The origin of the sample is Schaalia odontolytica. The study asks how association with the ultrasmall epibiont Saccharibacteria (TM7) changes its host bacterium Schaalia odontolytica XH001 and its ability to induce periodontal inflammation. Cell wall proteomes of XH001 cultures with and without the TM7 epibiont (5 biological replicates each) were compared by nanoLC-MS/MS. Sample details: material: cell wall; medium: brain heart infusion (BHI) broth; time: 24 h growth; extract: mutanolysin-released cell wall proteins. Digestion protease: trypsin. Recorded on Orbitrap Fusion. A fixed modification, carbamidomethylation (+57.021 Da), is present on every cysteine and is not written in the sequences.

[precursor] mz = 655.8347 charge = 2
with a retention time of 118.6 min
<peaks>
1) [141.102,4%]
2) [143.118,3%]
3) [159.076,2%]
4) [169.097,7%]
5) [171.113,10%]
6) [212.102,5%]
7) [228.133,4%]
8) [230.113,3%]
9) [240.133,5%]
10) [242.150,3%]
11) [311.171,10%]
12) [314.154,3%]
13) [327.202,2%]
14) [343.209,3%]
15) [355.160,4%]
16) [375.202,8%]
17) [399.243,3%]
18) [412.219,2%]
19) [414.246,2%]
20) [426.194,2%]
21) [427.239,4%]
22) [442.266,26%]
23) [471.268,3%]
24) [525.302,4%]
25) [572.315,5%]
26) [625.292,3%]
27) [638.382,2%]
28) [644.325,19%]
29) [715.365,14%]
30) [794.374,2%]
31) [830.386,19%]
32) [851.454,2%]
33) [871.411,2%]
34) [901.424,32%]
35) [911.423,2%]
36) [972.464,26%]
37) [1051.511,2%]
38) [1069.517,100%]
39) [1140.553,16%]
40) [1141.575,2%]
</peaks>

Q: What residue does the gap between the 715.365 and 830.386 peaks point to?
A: The spacing comes out at 115.021. That corresponds to aspartate (D), residue mass 115.027.

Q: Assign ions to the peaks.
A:
m/z 141.10: int AP-28
m/z 143.12: a2
m/z 169.10: int AP
m/z 171.11: b2
m/z 240.13: int AAP
m/z 242.15: b3
m/z 311.17: int AAPA
m/z 355.16: int PAAD
m/z 644.33: y6
m/z 715.37: y7
m/z 830.39: y8
m/z 901.42: y9
m/z 972.46: y10
m/z 1051.51: y11-18
m/z 1069.52: y11
m/z 1140.55: y12

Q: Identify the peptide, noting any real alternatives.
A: VAAPAADAPAAEEK
Confidence: 0.99